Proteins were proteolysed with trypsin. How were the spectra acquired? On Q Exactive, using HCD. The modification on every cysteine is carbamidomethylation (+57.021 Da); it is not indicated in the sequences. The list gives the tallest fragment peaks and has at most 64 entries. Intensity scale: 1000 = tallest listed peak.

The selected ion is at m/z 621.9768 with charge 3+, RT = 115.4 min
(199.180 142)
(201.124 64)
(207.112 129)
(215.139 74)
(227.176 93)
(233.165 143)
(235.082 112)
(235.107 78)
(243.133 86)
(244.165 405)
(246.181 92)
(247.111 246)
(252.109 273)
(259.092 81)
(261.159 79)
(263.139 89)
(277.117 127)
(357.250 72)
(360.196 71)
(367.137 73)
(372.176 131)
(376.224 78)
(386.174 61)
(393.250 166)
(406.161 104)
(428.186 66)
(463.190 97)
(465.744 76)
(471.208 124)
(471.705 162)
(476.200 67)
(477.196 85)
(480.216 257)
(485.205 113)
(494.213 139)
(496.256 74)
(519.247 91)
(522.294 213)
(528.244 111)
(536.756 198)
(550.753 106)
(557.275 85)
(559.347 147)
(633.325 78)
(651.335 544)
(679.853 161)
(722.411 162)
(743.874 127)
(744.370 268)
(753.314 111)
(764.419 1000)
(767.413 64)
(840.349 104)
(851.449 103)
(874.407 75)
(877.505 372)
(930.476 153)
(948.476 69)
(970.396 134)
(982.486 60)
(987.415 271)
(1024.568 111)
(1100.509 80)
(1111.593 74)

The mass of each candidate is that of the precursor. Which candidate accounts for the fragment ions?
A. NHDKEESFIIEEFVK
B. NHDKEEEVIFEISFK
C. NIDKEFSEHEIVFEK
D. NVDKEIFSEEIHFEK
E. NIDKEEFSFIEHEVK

A = NHDKEESFIIEEFVK.

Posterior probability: 99%
Peaks accounted for: {"199.180": "II-CO internal", "207.112": "SF-CO internal", "215.139": "IE-CO internal", "227.176": "II internal", "233.165": "FI-CO internal", "235.082": "b2-NH3", "235.107": "SF internal", "243.133": "IE internal", "246.181": "y2", "252.109": "b2", "259.092": "EE internal", "261.159": "FI internal", "277.117": "EF internal", "367.137": "b3", "372.176": "IEE internal", "376.224": "y3-NH3", "393.250": "y3", "406.161": "EEF internal", "485.205": "b8-H2O^2", "494.213": "b8^2", "519.247": "IEEF internal", "522.294": "y4", "550.753": "b9^2", "633.325": "y5-H2O", "651.335": "y5", "753.314": "b6", "764.419": "y6", "840.349": "b7", "877.505": "y7", "970.396": "b8-NH3", "987.415": "b8", "1024.568": "y8", "1100.509": "b9", "1111.593": "y9"}
Likely co-fragmented peptide: QGIFEPHRLPAEEMEYTTLPK [z=4] - y2 244.165, y3 357.250, y5 559.347, y6 722.411, y7 851.449, y8 982.486